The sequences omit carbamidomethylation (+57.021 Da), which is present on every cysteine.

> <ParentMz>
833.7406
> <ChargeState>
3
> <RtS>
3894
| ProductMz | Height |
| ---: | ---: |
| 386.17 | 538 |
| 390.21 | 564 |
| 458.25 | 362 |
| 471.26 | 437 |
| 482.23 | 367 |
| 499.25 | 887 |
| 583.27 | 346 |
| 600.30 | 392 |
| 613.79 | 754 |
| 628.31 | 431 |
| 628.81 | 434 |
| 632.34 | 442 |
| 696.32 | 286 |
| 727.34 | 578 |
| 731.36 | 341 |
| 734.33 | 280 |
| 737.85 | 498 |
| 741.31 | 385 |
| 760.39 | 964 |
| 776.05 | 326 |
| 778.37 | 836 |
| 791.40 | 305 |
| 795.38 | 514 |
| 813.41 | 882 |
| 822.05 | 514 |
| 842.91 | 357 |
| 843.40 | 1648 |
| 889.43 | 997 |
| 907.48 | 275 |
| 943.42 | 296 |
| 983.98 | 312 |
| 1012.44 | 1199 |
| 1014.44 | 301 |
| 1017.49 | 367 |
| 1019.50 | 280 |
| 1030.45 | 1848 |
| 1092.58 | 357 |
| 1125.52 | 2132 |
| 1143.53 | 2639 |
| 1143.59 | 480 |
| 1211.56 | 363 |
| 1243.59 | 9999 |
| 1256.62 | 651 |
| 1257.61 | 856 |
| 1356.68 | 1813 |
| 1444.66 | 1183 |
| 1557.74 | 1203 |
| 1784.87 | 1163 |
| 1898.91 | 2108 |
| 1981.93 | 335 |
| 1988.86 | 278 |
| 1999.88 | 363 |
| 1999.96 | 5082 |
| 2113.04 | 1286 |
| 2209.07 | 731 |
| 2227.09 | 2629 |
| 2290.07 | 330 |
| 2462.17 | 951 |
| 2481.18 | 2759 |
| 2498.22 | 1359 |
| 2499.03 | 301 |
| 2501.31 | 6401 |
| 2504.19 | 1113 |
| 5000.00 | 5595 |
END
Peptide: EHIEFATDSLLPEQEQEINTR (99%)
Modifications: none
Elemental formula: C107H167N29O40
Intensity explained: 37%
Bond coverage: 10 of 20
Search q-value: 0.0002
Measured neutral mass: 2498.200 Da
Residues whose order the peaks leave open: E1-A6, T7-D8, P12-E13, E17-I18, N19-R21
Ions assigned: 390.21: y3; 632.34: y5; 760.39: y6; 889.43: y7; 1017.49: y8; 1243.59: y10; 1356.68: y11; 727.34: b6; 943.42: b8; 1030.45: b9; 1143.53: b10; 1256.62: b11; 628.81: b11(2+); 613.79: y10-NH3(2+); 1012.44: b9-H2O; 1125.52: b10-H2O; 386.17: QEQ internal; 741.31: PEQEQE internal; 1257.61: b11 iso1

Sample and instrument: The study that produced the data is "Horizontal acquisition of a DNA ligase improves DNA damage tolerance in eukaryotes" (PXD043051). This one is from Adineta vaga. Sample details: material: whole animal soluble protein extract. Enzyme used for proteolysis: trypsin. MS instrument: timsTOF Pro.